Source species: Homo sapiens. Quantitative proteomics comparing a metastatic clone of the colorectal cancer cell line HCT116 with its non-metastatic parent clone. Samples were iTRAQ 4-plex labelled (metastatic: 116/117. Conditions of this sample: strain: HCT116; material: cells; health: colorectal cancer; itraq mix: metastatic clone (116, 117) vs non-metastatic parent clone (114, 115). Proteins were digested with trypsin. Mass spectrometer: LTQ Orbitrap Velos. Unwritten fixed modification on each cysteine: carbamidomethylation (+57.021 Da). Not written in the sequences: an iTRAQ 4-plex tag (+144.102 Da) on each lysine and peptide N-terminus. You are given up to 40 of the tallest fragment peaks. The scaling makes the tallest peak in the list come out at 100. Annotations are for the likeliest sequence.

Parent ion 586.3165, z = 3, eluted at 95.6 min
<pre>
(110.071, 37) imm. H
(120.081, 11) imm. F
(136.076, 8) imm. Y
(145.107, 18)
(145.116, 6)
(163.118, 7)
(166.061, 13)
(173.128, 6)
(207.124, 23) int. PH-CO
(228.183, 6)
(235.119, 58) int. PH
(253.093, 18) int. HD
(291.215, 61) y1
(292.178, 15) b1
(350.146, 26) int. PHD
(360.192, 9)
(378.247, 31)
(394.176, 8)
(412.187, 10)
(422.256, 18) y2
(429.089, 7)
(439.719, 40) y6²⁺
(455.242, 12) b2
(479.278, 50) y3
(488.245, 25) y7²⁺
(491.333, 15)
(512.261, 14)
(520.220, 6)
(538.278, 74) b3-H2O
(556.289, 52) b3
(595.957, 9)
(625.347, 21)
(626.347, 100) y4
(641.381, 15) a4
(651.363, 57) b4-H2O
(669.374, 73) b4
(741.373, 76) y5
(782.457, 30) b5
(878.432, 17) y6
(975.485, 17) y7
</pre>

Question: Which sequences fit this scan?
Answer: FYTLIPHDFGMK 99%

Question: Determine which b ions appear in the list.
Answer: b1, b2, b3, b4 and b5.

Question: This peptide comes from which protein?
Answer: Poly [ADP-ribose] polymerase 1 (PARP1, P09874), residues 736 to 747.